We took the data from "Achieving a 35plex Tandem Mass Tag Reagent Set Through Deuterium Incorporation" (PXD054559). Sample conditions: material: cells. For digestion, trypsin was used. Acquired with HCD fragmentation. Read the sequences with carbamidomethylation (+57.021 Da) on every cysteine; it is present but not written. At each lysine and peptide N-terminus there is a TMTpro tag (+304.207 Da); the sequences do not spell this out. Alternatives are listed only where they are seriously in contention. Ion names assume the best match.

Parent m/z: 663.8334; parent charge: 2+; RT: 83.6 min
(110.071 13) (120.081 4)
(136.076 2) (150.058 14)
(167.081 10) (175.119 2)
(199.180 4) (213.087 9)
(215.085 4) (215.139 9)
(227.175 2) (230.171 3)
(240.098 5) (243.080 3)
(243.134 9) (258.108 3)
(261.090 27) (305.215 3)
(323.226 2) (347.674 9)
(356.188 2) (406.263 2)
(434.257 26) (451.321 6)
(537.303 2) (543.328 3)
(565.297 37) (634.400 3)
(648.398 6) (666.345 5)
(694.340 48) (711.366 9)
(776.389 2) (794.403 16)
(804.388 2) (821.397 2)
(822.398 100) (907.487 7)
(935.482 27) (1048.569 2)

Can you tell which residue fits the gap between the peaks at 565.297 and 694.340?
With a residue mass of 129.043, glutamate (E) matches the gap of 129.043.

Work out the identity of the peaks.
{"y1 +M": 150.058, "b1 +E": 434.257, "b2 +M": 565.297, "b3 +E": 694.340, "b4 +Q": 822.398, "b5 +L": 935.482, "b6 +L": 1048.569, "y2-H2O": 261.090, "b4-H2O": 804.388, "a1": 406.263, "a2": 537.303, "a3": 666.345, "a4": 794.403, "a5": 907.487, "int. LL-CO": 199.180, "int. LE-CO": 215.139, "int. LL": 227.175, "int. EQ-H2O": 240.098, "int. LE": 243.134, "int. EQ": 258.108, "cleaved tag": 305.215}

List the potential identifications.
EMEQLLEM (0.99)